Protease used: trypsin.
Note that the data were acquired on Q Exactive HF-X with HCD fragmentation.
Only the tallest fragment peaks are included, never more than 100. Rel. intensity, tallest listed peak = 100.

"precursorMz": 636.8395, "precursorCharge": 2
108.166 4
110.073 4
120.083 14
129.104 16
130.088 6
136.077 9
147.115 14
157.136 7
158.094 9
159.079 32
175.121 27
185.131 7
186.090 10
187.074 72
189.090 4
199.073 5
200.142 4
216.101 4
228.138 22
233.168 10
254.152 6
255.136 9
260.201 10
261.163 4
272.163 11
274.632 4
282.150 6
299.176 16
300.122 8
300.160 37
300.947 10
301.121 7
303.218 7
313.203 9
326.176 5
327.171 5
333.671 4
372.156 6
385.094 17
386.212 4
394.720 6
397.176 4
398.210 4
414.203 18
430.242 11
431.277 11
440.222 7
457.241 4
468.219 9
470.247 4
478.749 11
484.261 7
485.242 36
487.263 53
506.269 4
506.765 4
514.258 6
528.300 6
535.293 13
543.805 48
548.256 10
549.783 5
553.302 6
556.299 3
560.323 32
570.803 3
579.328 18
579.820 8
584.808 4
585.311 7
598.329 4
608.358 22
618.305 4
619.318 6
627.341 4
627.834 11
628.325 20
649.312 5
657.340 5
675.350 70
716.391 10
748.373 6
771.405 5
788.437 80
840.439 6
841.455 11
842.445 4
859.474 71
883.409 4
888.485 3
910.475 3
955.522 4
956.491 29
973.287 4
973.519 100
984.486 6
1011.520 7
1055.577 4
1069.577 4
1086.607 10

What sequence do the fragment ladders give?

From precursor m/z 636.8395 and charge 2+, the neutral mass comes to 1271.664 Da.

We read the y series from the C-terminus, starting from water plus a proton (19.018):
y1 175.121: +156.103 = R
y2 303.218: +128.097 = K
y3 431.277: +128.059 = Q
y4 560.323: +129.046 = E
y5 675.350: +115.027 = D
y6 788.437: +113.087 = L/I
y7 859.474: +71.037 = A
y8 973.519: +114.045 = N
y9 1086.607: +113.088 = L/I
What remains between the final y ion and the whole peptide (MH+)? 186.06 = a gap, perhaps W, or A + D, or E + G

Reading the b ions from the N-terminus, with a proton (1.007) as the start:
b? 187.074: +186.067 = a gap, perhaps W, or A + D, or E + G
b? 300.160: +113.086 = L/I
b? 414.203: +114.043 = N
b? 485.242: +71.039 = A
b? 598.329: +113.087 = L/I

What the steps support is (186.067 Da)LNALDEQKR; they leave the rest open. L = Leu or Ile.

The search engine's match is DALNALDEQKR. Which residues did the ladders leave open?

186.067 Da is DA, whose residues add up to 186.064.
The peptide's calculated mass is 1271.647 Da.

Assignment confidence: high
Assignments: 973.519 (y8+); 788.437 (y6+); 187.074 (b2+); 859.474 (y7+); 675.350 (y5+); 487.263 (y8++); 543.805 (y9++); 300.160 (b3+); 485.242 (b5+); 560.323 (y4+); 159.079 (a2+); 956.491 (y8-NH3+); 175.121 (y1+); 228.138 (internal LN); 628.325 (parent-NH3++); 579.328 (y10++); 414.203 (b4+); 299.176 (internal ALN); 535.293 (y9-NH3++); 430.242 (y7++); 627.834 (parent-H2O++); 272.163 (a3+); 478.749 (y8-NH3++); 431.277 (y3+); 1086.607 (y9+); 186.090 (internal NA); 468.219 (b5-NH3+); 158.094 (y1-NH3+); 303.218 (y2+); 157.136 (internal AL-CO); 185.131 (internal AL); 394.720 (y6++); 282.150 (b3-H2O+); 771.405 (y6-NH3+); 657.340 (y5-H2O+); 549.783 (b10++); 598.329 (b6+); 200.142 (internal LN-CO); 386.212 (y6-NH3++); 397.176 (b4-NH3+); 1069.577 (y9-NH3+); 842.445 (y7-NH3+)